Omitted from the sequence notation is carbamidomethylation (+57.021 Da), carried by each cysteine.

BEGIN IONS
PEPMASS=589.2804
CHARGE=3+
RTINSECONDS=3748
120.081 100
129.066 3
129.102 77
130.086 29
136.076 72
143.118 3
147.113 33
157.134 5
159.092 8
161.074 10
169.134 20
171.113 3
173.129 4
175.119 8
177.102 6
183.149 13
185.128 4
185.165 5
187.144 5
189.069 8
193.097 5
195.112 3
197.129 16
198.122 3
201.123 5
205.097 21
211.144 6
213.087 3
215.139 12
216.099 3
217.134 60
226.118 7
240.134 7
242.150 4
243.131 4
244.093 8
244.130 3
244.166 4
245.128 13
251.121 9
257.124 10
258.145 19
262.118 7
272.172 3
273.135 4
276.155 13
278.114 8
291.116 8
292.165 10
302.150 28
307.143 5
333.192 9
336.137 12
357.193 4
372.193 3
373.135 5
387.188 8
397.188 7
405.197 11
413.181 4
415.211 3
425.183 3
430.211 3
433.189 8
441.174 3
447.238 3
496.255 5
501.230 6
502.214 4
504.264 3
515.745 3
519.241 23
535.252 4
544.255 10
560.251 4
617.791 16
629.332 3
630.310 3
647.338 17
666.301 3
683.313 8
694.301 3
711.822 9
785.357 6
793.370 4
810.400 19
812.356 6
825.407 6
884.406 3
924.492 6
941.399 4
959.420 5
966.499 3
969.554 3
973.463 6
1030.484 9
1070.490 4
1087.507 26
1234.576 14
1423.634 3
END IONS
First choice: VPFGMFGGYYKNEEK - 0.99
Modifications: none | Calculated mass: 1764.8181 Da | Precursor error: +0.7 ppm | Bonds covered: 13 of 14 | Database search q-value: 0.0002 | From protein: AMP-binding protein (TDE_0040, Q73RP5) | Order not fixed by the main ion series: V1-P2
Ions assigned: 147.11 y1 +K | 276.16 y2 +E | 405.20 y3 +E | 519.24 y4 +N | 647.34 y5 +K | 810.40 y6 +Y | 973.46 y7 +Y | 1030.48 y8 +G | 515.75 y8++ | 1087.51 y9 +G | 544.26 y9++ | 1234.58 y10 +F | 617.79 y10++ | 683.31 y11++ +M | 711.82 y12++ +G | 785.36 y13++ +F | 197.13 b2 +VP | 793.37 b8 | 129.10 y1-H2O | 130.09 y1-NH3 | 258.15 y2-H2O | 387.19 y3-H2O | 501.23 y4-H2O | 502.21 y4-NH3 | 251.12 y4-H2O++ | 629.33 y5-H2O | 630.31 y5-NH3 | 397.19 y6-NH3++ | 535.25 y9-H2O++ | 169.13 a2 | 161.07 internal GM-CO | 177.10 internal FG-CO | 189.07 internal GM | 205.10 internal FG | 216.10 internal NE-CO | 217.13 internal PF-CO | 244.09 internal NE | 245.13 internal PF | 262.12 internal FGG | 278.11 internal GGY | 292.17 internal YK | 302.15 internal PFG | 336.14 internal FGM | 373.14 internal NEE | 425.18 internal FGGY | 433.19 internal PFGM | 441.17 internal GGYY | 120.08 immonium F | 136.08 immonium Y

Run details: The sample derives from Treponema denticola ATCC 35405. Protease for the digest: trypsin. The instrument used was Q Exactive.